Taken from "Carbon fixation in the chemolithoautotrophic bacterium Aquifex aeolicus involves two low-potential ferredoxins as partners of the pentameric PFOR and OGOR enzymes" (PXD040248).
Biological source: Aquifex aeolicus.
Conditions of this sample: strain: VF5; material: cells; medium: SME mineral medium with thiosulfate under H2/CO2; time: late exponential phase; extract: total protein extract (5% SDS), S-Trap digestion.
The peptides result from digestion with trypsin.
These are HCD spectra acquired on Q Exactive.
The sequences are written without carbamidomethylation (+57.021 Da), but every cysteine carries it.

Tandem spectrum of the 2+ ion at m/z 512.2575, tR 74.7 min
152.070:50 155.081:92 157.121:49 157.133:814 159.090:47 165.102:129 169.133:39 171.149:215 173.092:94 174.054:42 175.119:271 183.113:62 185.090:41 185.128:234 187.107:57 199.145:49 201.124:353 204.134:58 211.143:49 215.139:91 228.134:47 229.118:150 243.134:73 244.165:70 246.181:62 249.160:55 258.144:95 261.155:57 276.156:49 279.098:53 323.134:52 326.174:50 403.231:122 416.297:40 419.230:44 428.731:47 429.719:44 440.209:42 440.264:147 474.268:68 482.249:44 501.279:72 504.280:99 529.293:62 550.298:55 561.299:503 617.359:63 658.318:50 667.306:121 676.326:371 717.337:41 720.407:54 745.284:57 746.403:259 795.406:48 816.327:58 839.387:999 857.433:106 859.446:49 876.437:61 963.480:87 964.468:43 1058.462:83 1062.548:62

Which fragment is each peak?
mz,ion
175.119,y1 +R
403.231,y3 +LD
474.268,y4 +A
561.299,y5 +S
676.326,y6 +D
839.387,y7 +Y
185.128,b2 +AI
658.318,y6-H2O
157.133,a2
201.124,internal LD-CO
229.118,internal LD
279.098,internal YD

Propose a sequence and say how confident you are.
AIYDSALDR
Match confidence: 99%

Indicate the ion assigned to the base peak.
m/z 839.387 is labelled y7, which refers to the last 7 residues (YDSALDR), charge 1+.

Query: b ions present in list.
b2.

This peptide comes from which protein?
ATPase dynein-related AAA domain-containing protein (aq_2011, O67811), residues 240 to 248.